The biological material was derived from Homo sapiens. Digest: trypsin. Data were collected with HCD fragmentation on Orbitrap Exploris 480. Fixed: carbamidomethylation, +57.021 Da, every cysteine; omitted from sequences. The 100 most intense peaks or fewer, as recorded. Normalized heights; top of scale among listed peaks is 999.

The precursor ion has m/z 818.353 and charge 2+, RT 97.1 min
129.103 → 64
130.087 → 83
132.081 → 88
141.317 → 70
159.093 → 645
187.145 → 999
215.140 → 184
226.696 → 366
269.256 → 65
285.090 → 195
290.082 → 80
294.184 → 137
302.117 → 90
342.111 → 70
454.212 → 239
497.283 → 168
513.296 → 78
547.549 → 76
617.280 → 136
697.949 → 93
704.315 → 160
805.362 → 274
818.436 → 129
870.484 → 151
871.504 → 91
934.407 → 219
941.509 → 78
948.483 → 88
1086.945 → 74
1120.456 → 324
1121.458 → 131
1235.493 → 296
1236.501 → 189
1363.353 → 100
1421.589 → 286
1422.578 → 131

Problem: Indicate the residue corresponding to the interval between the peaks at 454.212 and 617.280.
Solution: The gap is 163.068, which matches tyrosine (Y), residue mass 163.063.

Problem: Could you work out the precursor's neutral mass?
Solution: That works out to 1634.691 Da: (m/z − 1.00728) × 2.

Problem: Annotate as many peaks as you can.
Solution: [(294.18, "y(2) +FK"), (454.21, "y(3) +C"), (617.28, "y(4) +Y"), (704.32, "y(5) +S"), (805.36, "y(6) +T"), (934.41, "y(7) +E"), (1120.46, "y(9) +GE"), (1235.49, "y(10) +D"), (1421.59, "y(11) +W"), (215.14, "b(2) +TI"), (129.10, "y(1)-18"), (130.09, "y(1)-17"), (187.15, "a(2)"), (302.12, "int(WD)"), (159.09, "imm. W"), (1121.46, "y(9) 13C"), (1236.50, "y(10) 13C")]

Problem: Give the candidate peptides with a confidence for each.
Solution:
* TIWDGEETSYCFK | 0.99